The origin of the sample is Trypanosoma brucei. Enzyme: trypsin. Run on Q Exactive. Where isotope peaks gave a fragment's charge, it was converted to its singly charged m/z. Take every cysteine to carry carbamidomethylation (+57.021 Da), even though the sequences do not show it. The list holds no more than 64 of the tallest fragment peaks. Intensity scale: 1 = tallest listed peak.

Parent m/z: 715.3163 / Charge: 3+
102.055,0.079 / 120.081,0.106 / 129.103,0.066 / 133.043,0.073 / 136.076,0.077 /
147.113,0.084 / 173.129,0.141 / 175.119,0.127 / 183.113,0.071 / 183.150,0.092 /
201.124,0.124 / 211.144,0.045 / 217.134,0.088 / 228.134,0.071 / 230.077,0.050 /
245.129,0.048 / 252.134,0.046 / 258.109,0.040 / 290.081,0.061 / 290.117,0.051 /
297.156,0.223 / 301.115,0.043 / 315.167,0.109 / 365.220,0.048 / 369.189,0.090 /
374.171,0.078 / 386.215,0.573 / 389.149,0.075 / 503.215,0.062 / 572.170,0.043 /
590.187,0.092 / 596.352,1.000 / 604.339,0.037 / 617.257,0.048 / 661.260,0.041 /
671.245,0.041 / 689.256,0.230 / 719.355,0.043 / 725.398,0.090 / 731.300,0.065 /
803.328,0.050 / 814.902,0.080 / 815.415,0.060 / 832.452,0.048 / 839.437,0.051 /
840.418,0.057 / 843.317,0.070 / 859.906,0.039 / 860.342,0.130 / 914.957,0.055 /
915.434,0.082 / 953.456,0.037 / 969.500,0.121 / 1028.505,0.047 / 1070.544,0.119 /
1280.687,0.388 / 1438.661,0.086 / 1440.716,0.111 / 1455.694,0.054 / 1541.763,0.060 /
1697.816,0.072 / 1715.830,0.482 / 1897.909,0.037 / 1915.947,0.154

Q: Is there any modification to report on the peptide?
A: Yes. To be listed: deamidation on N1.

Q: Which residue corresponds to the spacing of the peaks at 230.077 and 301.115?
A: Taking the difference yields 71.038, in agreement with alanine (A), residue mass 71.037.

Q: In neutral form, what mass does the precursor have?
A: The neutral mass is 2142.927 Da, from (m/z − 1.00728) × 3.

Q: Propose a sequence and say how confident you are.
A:
#1 N(+0.98)GGACEVPFEENNEPIPNR (firm)

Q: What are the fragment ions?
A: 596.35 [y5], 386.22 [y3], 689.26 [b7], 175.12 [y1], 120.08 [imm. F], 590.19 [b6], 369.19 [y3-NH3], 725.40 [y6], 1438.66 [y12-NH3], 102.06 [imm. E], 374.17 [internal PFE], 389.15 [internal CEV], 133.04 [imm. C(cam)], 731.30 [internal PFEENN], 503.22 [internal PFEE], 1455.69 [y12], 839.44 [y7], 230.08 [b3], 617.26 [internal PFEEN], 301.12 [b4], 661.26 [a7], 671.25 [b7-H2O]

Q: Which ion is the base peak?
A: m/z 596.352 is y5: the last 5 residues (PIPNR), charge 1+.